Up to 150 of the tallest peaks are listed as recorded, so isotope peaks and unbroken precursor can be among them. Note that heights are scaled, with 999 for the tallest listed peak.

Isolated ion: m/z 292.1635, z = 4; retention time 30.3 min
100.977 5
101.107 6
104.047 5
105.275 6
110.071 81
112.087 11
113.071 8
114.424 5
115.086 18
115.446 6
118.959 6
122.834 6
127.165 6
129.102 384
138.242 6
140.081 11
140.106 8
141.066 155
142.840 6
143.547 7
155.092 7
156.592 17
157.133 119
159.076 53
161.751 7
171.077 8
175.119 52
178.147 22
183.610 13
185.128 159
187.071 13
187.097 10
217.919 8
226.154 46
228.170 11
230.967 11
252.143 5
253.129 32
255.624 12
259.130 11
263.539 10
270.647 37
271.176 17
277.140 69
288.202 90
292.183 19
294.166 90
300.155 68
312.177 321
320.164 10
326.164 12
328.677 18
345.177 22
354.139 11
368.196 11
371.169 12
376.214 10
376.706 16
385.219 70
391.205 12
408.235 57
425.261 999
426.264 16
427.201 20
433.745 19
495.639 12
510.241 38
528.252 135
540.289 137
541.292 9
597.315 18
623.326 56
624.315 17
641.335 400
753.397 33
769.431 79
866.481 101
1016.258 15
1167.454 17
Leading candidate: IADPKTDHRL (confidence 99%)
Elemental formula: C50H84N16O16; Theoretical neutral mass: 1164.6251 Da; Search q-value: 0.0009; Measured neutral mass: 1164.625 Da; Order taken from the database: I1-A2, R9-L10
Ion assignments: 101.107: imm K | 110.071: imm H | 112.087: imm R-17 | 157.133: a2 | 159.076: int(AD-28) | 185.128: b2 | 187.071: int(AD) | 226.154: int(PK) | 270.647: y4^2 | 271.176: y2-17 | 288.202: y2 | 294.166: int(HR) | 300.155: b3 | 345.177: int(KTD) | 354.139: int(TDH) | 376.214: y6-18^2 | 376.706: y6-17^2 | 385.219: y6^2 | 408.235: y3-17 | 425.261: y3 | 426.264: y3 13C | 433.745: y7^2 | 510.241: int(TDHR) | 540.289: y4 | 541.292: y4 13C | 623.326: y5-18 | 641.335: y5 | 769.431: y6 | 866.481: y7

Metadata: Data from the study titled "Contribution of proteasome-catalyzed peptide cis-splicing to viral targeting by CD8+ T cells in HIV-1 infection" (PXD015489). The sample was obtained from Homo sapiens. The study asks whether proteasome-catalyzed peptide cis-splicing generates HLA class I-bound HIV-1 epitopes on infected cells. HLA-I peptides were immunoprecipitated from HIV-1-infected and uninfected human cell lines (C8166 T cells and CD4.221 single HLA allele transfectants) and sequenced de novo by LC-MS/MS to find spliced viral peptides. Conditions of this sample: strain: CD4.221 HLA-C*03:03 transfectant; material: B cell line cells; treatment: HIV-1 NL4-3 infection; extract: HLA class I-bound peptides (W6/32 immunoprecipitation). The analysis was done without digesting the sample with a protease. The experiment used Orbitrap Fusion Lumos as its mass spectrometer.